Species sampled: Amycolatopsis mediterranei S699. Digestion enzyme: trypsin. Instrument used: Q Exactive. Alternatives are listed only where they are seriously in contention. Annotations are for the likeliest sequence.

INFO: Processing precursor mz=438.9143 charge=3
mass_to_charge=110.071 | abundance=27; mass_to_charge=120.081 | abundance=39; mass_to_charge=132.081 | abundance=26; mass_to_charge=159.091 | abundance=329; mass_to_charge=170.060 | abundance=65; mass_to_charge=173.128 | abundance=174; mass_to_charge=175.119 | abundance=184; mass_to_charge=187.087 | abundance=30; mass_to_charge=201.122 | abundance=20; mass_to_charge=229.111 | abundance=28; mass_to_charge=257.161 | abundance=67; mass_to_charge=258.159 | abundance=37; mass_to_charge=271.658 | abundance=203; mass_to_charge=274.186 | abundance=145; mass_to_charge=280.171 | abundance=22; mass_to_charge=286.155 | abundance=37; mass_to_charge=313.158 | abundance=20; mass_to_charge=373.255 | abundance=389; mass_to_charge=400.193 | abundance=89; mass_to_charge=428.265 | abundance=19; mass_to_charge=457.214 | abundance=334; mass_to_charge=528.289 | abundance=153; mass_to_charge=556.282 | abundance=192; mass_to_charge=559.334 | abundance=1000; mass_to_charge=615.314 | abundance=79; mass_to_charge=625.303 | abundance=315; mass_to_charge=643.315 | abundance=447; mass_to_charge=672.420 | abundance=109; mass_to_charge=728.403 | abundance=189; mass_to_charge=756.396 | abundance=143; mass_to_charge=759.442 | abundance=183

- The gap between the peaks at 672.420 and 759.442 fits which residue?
  The observed gap, 87.022, agrees with the residue mass of serine (S), 87.032.

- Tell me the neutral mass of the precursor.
  1313.721 Da, found by subtracting 1.00728 from the m/z and multiplying the difference by 3.

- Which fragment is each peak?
  175.119 -> y(1), 274.186 -> y(2), 373.255 -> y(3), 559.334 -> y(4), 280.171 -> y(4)++, 672.420 -> y(5), 759.442 -> y(6), 400.193 -> b(3), 457.214 -> b(4), 229.111 -> b(4)++, 556.282 -> b(5), 643.315 -> b(6), 756.396 -> b(7), 257.161 -> y(2)-NH3, 271.658 -> y(4)-NH3++, 625.303 -> b(6)-H2O, 313.158 -> b(6)-H2O++, 528.289 -> a(5), 728.403 -> a(7), 173.128 -> int. SI-CO, 201.122 -> int. SI, 258.159 -> int. WV-CO, 286.155 -> int. WV, 159.091 -> imm W

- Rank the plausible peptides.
  * RNEGVSIWVVR (confidence 99%)

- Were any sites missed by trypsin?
  1 missed: after R1.